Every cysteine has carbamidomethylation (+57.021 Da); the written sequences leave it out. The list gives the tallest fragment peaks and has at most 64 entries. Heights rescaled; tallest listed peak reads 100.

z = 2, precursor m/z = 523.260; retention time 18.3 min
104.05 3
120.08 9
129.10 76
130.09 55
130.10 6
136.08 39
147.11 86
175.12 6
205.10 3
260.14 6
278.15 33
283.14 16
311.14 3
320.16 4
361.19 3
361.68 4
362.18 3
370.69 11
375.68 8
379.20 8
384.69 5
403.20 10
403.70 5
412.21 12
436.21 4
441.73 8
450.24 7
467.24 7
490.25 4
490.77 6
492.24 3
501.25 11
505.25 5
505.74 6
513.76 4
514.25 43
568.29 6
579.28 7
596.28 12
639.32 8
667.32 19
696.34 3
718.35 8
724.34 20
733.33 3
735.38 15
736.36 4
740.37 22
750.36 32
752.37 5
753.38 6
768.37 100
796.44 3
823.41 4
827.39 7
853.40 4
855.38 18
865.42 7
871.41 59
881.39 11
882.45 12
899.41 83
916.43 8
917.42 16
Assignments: 147.11 y1 +K | 278.15 y2 +M | 379.20 y3 +T | 450.24 y4 +A | 579.28 y5 +E | 735.38 y6 +R | 882.45 y7 +F | 441.73 y7^2+ | 311.14 b2 +YF | 467.24 b3 +R | 596.28 b4 +E | 667.32 b5 +A | 768.37 b6 +T | 384.69 b6^2+ | 899.41 b7 +M | 129.10 y1-H2O | 130.09 y1-NH3 | 260.14 y2-H2O | 361.19 y3-H2O | 362.18 y3-NH3 | 718.35 y6-NH3 | 865.42 y7-NH3 | 750.36 b6-H2O | 375.68 b6-H2O^2+ | 881.39 b7-H2O | 283.14 a2 | 568.29 a4 | 639.32 a5 | 740.37 a6 | 871.41 a7 | 514.25 precursor-H2O^2+ | 104.05 M immonium | 120.08 F immonium | 136.08 Y immonium
Candidate sequences:
- YFREATMK: 0.99
Modifications: none; Chemical formula: C47H72N12O13S; Calculated monoisotopic mass: 1044.5063 Da; Explained intensity: 80%; Stretches of unproven order: none

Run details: Sample conditions: run type: standard. For these spectra the fragmentation method was HCD. Sample: chemically synthesised peptides.